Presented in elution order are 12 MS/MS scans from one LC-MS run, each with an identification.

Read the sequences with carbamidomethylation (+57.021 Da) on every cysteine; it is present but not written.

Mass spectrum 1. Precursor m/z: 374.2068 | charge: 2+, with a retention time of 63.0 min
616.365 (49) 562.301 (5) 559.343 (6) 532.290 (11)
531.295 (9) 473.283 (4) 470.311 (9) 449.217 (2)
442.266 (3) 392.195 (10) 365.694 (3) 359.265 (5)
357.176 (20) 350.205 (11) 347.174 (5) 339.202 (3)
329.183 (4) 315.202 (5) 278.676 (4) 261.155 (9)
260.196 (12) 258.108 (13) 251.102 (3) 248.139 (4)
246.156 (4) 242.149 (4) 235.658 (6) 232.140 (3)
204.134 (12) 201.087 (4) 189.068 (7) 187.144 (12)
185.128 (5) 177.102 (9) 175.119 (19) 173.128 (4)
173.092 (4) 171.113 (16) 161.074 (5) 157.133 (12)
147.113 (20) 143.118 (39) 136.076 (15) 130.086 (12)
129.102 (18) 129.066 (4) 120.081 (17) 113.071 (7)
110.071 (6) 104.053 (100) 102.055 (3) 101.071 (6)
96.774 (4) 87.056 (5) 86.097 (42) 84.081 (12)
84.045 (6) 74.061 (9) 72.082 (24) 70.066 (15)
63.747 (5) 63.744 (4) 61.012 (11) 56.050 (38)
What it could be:
1. MGAEVIK (prob. 99%)
Formula: C32H58N8O10S
Mass error: -0.8 ppm
Precursor neutral mass: 746.399 Da
Labelled peaks:
ion	m/z
y1	147.113
y2	260.196
y3	359.265
y5	559.343
y6	616.365
b2	189.068
y1-H2O	129.102
y1-NH3	130.086
a2	161.074
precursor-NH3^2	365.694
GAE internal	258.108
GAEV internal	357.176
imm(V)	72.082
imm(E-H2O)	84.045
imm(K-NH3)	84.081
imm(L/I)	86.097
imm(E)	102.055
imm(M)	104.053

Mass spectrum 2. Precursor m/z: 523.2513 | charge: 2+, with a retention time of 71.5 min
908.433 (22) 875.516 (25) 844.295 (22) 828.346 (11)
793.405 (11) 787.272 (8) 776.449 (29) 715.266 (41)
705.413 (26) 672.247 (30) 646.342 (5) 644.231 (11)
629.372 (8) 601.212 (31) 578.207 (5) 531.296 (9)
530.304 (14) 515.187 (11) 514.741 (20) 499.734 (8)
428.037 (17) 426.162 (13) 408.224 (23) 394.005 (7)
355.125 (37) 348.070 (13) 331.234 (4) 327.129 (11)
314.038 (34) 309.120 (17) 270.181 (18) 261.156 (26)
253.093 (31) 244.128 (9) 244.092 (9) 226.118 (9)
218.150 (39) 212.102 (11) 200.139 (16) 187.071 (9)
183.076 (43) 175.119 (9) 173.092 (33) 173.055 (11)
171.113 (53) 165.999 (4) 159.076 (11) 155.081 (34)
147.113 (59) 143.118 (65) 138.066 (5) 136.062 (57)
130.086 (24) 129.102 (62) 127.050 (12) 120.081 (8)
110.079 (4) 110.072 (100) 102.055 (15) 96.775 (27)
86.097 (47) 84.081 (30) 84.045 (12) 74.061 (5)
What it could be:
1. HDFDEAIAK (prob. 99%)
Formula: C46H68N12O16
Mass error: +0.4 ppm
Precursor neutral mass: 1044.488 Da
Labelled peaks:
ion	m/z
y1	147.113
y2	218.150
y3	331.234
y6	646.342
y7	793.405
y8	908.433
b2	253.093
b4	515.187
b5	644.231
b6	715.266
b7	828.346
y1-H2O	129.102
y1-NH3	130.086
y2-H2O	200.139
precursor-NH3^2	514.741
imm(E-H2O)	84.045
imm(K-NH3)	84.081
imm(L/I)	86.097
imm(E)	102.055
imm(H)	110.072
imm(F)	120.081

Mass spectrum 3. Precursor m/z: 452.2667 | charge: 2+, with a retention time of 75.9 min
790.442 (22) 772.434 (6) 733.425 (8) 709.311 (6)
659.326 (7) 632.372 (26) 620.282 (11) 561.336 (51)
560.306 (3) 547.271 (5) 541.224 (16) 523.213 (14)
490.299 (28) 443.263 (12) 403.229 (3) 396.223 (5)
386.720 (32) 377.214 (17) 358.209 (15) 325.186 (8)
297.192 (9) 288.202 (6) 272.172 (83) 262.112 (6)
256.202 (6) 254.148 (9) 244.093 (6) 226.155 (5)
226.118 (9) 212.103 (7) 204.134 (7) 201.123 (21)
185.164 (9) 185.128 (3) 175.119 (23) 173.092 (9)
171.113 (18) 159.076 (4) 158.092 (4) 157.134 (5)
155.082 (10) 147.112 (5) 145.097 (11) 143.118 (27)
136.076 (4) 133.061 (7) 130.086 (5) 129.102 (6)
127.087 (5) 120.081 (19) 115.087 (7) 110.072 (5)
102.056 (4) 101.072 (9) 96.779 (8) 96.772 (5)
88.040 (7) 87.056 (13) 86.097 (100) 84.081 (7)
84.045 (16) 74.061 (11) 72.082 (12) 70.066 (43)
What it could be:
1. LGTAALTTR (prob. 99%)
Formula: C38H70N12O13
Mass error: +0.4 ppm
Precursor neutral mass: 902.519 Da
Labelled peaks:
ion	m/z
y1	175.119
y3	377.214
y4	490.299
y5	561.336
y6	632.372
y7	733.425
y8	790.442
b2	171.113
y1-NH3	158.092
y7-H2O^2	358.209
y8-H2O	772.434
y8-H2O^2	386.720
b3-H2O	254.148
b4-H2O	325.186
b5-H2O	396.223
a2	143.118
precursor-H2O^2	443.263
TA-CO internal	145.097
TA-H2O internal	155.082
AL-CO internal	157.134
GT internal	159.076
TA internal	173.092
AL internal	185.128
imm(T)	74.061
imm(L/I)	86.097

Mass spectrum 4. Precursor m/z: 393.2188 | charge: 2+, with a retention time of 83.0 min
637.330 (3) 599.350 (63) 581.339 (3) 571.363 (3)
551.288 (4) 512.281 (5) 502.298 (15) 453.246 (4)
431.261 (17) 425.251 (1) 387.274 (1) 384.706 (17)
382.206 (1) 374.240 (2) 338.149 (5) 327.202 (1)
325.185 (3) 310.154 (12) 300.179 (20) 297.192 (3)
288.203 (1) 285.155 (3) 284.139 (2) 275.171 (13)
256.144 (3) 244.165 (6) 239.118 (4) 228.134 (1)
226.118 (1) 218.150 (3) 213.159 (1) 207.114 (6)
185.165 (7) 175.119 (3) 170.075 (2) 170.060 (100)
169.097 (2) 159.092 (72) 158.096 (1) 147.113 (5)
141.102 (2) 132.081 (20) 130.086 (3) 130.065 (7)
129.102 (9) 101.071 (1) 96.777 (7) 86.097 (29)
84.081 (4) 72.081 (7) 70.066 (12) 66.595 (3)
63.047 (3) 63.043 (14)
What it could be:
1. WPAGVGAK (prob. 99%)
Formula: C37H56N10O9
Mass error: -0.2 ppm
Precursor neutral mass: 784.423 Da
Labelled peaks:
ion	m/z
y1	147.113
y2	218.150
y3	275.171
y4	374.240
y5	431.261
y6	502.298
y7	599.350
y7^2	300.179
b2	284.139
y1-H2O	129.102
y1-NH3	130.086
a2	256.144
precursor-NH3^2	384.706
PA-CO internal	141.102
PA internal	169.097
PAG internal	226.118
AGV internal	228.134
AGVG internal	285.155
PAGV internal	325.185
PAGVG internal	382.206
PAGVGA internal	453.246
imm(P)	70.066
imm(V)	72.081
imm(K-NH3)	84.081
imm(W)	159.092

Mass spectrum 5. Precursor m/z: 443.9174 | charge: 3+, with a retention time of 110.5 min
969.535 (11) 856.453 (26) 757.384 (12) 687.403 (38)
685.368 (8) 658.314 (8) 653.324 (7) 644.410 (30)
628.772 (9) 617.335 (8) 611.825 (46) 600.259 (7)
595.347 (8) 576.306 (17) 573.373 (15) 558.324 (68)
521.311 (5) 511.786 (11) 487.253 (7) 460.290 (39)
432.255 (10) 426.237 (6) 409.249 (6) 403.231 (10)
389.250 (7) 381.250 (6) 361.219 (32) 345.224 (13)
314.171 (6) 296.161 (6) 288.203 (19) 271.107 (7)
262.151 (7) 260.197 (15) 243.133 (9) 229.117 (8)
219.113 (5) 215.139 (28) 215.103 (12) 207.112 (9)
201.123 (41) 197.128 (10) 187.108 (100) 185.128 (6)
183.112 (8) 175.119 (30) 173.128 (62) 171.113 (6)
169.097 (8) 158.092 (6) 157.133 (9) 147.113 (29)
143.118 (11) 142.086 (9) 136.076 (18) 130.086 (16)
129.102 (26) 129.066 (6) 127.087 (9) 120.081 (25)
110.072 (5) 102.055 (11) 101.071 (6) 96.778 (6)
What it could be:
1. DVGLSREDVVIK (prob. 90%)
Formula: C57H100N16O20
Mass error: +0.3 ppm
Precursor neutral mass: 1328.730 Da
Labelled peaks:
ion	m/z
y1	147.113
y2	260.197
y10^2	558.324
b2	215.103
b7	757.384
y1-H2O	129.102
y1-NH3	130.086
a2	187.108
imm(E)	102.055
Another precursor seems to contribute: ELALVVSR [z=2] - y1 175.119, b2 243.133, y2 262.151, b3 314.171, y3 361.219, y4 460.290, y5 573.373, y6 644.410

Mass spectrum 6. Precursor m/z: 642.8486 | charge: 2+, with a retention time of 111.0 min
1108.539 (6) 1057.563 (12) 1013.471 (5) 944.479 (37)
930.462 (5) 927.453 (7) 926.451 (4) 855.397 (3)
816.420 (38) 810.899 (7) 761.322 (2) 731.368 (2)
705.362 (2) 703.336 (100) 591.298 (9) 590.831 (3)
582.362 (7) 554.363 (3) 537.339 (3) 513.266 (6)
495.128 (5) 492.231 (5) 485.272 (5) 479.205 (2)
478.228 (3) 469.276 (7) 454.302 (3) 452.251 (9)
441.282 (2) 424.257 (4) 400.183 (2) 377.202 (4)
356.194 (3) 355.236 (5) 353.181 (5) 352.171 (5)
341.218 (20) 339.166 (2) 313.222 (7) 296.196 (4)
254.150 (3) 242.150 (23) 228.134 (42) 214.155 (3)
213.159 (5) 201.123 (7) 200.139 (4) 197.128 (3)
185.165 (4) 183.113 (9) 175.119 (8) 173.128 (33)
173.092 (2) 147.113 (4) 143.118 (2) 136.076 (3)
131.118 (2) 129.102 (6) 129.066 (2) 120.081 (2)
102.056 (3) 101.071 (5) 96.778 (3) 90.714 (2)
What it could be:
1. GAVLQLPQSSER (prob. 99%)
Formula: C54H93N17O19
Mass error: -0.6 ppm
Precursor neutral mass: 1283.683 Da
Labelled peaks:
ion	m/z
y1	175.119
y4	478.228
y6	703.336
y6^2	352.171
y7	816.420
y8	944.479
y9	1057.563
b2	129.066
b3	228.134
b4	341.218
b5	469.276
b6	582.362
y8-NH3	927.453
b5-NH3	452.251
a2	101.071
a3	200.139
a4	313.222
a5	441.282
a6	554.363
VL-CO internal	185.165
VL internal	213.159
LQ-CO internal	214.155
LQ internal	242.150
LQL internal	355.236
PQSS internal	400.183
VLQL internal	454.302
imm(E)	102.056

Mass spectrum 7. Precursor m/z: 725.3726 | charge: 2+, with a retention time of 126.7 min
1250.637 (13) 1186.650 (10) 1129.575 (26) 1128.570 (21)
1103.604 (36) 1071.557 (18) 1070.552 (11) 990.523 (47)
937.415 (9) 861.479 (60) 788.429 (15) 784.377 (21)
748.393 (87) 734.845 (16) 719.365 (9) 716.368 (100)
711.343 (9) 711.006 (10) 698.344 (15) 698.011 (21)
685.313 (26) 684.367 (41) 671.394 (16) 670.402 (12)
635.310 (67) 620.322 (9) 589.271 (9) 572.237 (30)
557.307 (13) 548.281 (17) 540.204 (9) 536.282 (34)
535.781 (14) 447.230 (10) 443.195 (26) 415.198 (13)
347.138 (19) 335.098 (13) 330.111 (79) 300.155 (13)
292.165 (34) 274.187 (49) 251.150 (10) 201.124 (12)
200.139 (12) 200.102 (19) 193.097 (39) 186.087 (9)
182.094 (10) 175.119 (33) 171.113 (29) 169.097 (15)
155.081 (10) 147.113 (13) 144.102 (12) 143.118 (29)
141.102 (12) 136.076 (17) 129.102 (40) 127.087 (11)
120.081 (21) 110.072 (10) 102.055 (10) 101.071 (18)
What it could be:
1. QAM[Oxidation]LEILSTNTGR (prob. 99%)
Formula: C59H104N18O22S
Mass error: +0.9 ppm
Precursor neutral mass: 1448.731 Da
Labelled peaks:
ion	m/z
y1	175.119
y4	447.230
y5	548.281
y6	635.310
y7	748.393
y8	861.479
y9	990.523
y10	1103.604
y11	1250.637
b2	200.102
b3	347.138
b5	589.271
b2-H2O	182.094
b3-NH3	330.111
b4-NH3	443.195
b5-NH3	572.237
a1	101.071
precursor-H2O^2	716.368
LS internal	201.124
imm(E)	102.055

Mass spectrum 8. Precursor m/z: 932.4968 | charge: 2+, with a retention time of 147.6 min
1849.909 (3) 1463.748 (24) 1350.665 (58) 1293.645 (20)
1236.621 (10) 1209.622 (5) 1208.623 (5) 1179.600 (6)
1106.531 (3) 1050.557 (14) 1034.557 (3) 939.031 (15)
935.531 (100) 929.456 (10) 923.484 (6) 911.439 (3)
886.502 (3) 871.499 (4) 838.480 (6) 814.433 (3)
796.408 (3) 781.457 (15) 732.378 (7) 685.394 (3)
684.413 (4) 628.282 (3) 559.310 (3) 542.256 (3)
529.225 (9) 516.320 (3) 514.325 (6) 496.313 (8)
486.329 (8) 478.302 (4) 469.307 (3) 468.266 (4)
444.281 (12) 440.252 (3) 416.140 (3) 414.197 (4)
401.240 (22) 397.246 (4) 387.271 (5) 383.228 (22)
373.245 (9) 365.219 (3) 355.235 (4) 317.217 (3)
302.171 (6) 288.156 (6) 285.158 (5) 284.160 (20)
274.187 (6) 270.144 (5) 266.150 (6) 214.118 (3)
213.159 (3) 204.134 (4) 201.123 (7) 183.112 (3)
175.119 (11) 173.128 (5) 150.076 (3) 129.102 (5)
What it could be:
1. LSTVLGGGEDPGPPAEIVR (prob. 99%)
Formula: C81H134N22O28
Mass error: +2.8 ppm
Precursor neutral mass: 1862.979 Da
Labelled peaks:
ion	m/z
y1	175.119
y2	274.187
y3	387.271
y7	781.457
y8	838.480
y9	935.531
y9^2	468.266
y10	1050.557
y11	1179.600
y12	1236.621
y13	1293.645
y14	1350.665
y15	1463.748
y15^2	732.378
b2	201.123
b3	302.171
b4	401.240
b5	514.325
b8	685.394
b9	814.433
b10	929.456
b2-H2O	183.112
b3-H2O	284.160
b4-H2O	383.228
b5-H2O	496.313
b10-H2O	911.439
a2	173.128
a4	373.245
a5	486.329
precursor-H2O^2	923.484
VL internal	213.159
PPA internal	266.150
STV-H2O internal	270.144
LGGG internal	285.158
STV internal	288.156

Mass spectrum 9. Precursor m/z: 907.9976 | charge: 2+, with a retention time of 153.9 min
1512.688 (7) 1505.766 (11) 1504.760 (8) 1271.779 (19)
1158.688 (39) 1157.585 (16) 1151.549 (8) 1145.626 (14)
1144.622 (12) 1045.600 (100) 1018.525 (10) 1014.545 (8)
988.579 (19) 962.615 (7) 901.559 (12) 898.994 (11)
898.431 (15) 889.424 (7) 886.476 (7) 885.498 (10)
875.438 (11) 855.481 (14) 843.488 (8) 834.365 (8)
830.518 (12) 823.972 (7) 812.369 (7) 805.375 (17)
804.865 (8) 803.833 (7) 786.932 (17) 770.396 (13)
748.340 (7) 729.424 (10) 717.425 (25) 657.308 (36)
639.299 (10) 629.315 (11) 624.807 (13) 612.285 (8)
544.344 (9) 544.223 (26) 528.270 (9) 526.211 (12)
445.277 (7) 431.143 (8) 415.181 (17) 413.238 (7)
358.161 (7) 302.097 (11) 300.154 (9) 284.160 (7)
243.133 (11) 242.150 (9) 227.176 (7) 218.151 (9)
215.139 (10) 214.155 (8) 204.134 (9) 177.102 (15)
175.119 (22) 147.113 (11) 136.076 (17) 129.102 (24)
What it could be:
1. IEDGELIGSALGSAGGLKK (prob. 99%)
Formula: C78H135N21O28
Mass error: +1.2 ppm
Precursor neutral mass: 1813.981 Da
Labelled peaks:
ion	m/z
y1	147.113
y8	717.425
y9	830.518
y10	901.559
y11	988.579
y12	1045.600
y13	1158.688
y14	1271.779
y16^2	729.424
y17^2	786.932
b2	243.133
b3	358.161
b4	415.181
b5	544.223
b6	657.308
b7	770.396
y1-H2O	129.102
b5-H2O	526.211
b6-H2O	639.299
a2	215.139
a6	629.315
precursor-H2O^2	898.994
LI internal	227.176
ALG internal	242.150
GEL internal	300.154
EDG internal	302.097
GELI internal	413.238
EDGE internal	431.143

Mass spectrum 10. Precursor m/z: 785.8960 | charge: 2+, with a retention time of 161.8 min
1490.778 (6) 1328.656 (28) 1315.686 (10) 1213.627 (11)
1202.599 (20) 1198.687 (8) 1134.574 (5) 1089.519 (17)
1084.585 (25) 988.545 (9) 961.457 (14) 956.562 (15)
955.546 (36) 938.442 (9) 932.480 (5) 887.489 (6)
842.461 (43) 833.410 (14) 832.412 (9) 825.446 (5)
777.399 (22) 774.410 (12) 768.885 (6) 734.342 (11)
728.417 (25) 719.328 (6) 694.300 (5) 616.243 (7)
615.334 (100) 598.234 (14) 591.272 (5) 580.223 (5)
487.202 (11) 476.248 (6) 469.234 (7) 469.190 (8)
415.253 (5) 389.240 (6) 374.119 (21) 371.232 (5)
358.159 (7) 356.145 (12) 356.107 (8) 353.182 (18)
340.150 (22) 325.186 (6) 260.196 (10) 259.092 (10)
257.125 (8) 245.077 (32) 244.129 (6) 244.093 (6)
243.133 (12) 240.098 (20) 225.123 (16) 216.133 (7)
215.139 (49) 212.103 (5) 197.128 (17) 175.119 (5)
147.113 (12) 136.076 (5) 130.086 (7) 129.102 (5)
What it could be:
1. ELDEELNLPEEIK (prob. 99%)
Formula: C68H111N15O27
Mass error: +0.0 ppm
Precursor neutral mass: 1569.777 Da
Labelled peaks:
ion	m/z
y1	147.113
y2	260.196
y3	389.240
y5	615.334
y6	728.417
y7	842.461
y8	955.546
y9	1084.585
y10	1213.627
y11	1328.656
b2	243.133
b3	358.159
b4	487.202
b5	616.243
y1-H2O	129.102
y1-NH3	130.086
y3-H2O	371.232
b2-H2O	225.123
b3-H2O	340.150
b4-H2O	469.190
b5-H2O	598.234
b8-H2O	938.442
a2	215.139
DE internal	245.077
EE internal	259.092
NLP internal	325.186
DEE-H2O internal	356.107
PEE internal	356.145
DEE internal	374.119

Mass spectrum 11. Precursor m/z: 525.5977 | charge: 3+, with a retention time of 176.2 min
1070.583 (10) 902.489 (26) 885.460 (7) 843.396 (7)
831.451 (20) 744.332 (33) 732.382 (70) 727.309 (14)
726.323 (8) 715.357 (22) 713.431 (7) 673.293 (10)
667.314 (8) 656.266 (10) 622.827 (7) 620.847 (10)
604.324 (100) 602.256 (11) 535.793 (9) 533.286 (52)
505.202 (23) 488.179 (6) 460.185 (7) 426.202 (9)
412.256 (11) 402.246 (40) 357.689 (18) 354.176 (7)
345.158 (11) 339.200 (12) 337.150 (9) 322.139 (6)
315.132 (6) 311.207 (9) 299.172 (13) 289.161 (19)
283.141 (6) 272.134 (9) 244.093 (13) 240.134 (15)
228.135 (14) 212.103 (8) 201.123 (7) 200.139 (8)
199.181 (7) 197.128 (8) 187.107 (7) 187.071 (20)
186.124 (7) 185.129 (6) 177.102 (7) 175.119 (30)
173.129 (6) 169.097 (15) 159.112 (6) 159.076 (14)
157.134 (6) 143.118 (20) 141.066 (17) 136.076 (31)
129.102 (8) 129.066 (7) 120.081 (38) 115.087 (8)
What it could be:
1. ADGFNPAAVQAMINR (prob. 99%)
Formula: C67H107N21O21S
Mass error: +2.6 ppm
Precursor neutral mass: 1573.771 Da
Labelled peaks:
ion	m/z
y1	175.119
y2	289.161
y3	402.246
y4	533.286
y5	604.324
y6	732.382
y7	831.451
y8	902.489
y10	1070.583
y10^2	535.793
b2	187.071
b3	244.093
b5	505.202
b6	602.256
b7	673.293
b8	744.332
b9	843.396
y2-NH3	272.134
y6-NH3	715.357
y8-NH3	885.460
b5-NH3	488.179
b7-NH3	656.266
b8-H2O	726.323
b8-NH3	727.309
a2	159.076
PA internal	169.097
VQ-CO internal	200.139
NP internal	212.103
VQ internal	228.135
PAA internal	240.134
NPA internal	283.141
AVQ internal	299.172
PAAV internal	339.200
NPAA internal	354.176
imm(F)	120.081

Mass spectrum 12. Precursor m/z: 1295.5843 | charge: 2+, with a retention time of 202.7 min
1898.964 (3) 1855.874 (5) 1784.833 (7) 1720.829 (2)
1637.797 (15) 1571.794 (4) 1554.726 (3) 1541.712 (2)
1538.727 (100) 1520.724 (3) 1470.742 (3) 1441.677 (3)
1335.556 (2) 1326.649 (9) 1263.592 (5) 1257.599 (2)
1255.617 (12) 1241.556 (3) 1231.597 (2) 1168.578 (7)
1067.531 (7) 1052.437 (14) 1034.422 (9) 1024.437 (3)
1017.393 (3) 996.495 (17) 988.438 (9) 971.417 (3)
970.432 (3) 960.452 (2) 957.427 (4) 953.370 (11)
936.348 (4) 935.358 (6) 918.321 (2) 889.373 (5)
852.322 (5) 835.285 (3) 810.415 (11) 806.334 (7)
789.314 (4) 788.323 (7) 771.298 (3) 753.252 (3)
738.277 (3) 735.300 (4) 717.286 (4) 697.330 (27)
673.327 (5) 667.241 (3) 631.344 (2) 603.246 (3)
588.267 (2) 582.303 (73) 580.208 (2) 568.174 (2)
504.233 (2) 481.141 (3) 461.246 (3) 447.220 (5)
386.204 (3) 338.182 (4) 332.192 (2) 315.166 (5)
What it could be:
1. SINASDM[Oxidation]AM[Oxidation]VPDASTAWIDPFYR (prob. 99%)
Formula: C113H168N28O38S2
Mass error: +1.0 ppm
Precursor neutral mass: 2589.154 Da
Labelled peaks:
ion	m/z
y2	338.182
y4	582.303
y5	697.330
y6	810.415
y7	996.495
y8	1067.531
y9	1168.578
y10	1255.617
y11	1326.649
y12	1441.677
y13	1538.727
y14	1637.797
y15	1784.833
y16	1855.874
b3	315.166
b4	386.204
b6	588.267
b7	735.300
b8	806.334
b9	953.370
b10	1052.437
b13	1335.556
y13-H2O	1520.724
y15-CH4SO	1720.829
b7-H2O	717.286
b8-H2O	788.323
b8-NH3	789.314
b9-CH4SO	889.373
b9-H2O	935.358
b9-NH3	936.348
b10-CH4SO	988.438
b10-H2O	1034.422
precursor-CH4SO^2	1263.592
DM[Oxidation]AM[Oxidation] internal	481.141

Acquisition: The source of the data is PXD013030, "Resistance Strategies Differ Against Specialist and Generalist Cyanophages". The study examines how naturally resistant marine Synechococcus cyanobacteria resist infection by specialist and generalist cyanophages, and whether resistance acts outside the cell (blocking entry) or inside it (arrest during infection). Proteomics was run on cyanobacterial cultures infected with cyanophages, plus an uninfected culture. The sample: organism: Synechococcus; treatment: cyanophage infection. Digestion protease: trypsin. Fragmentation by HCD; spectra measured on Q Exactive.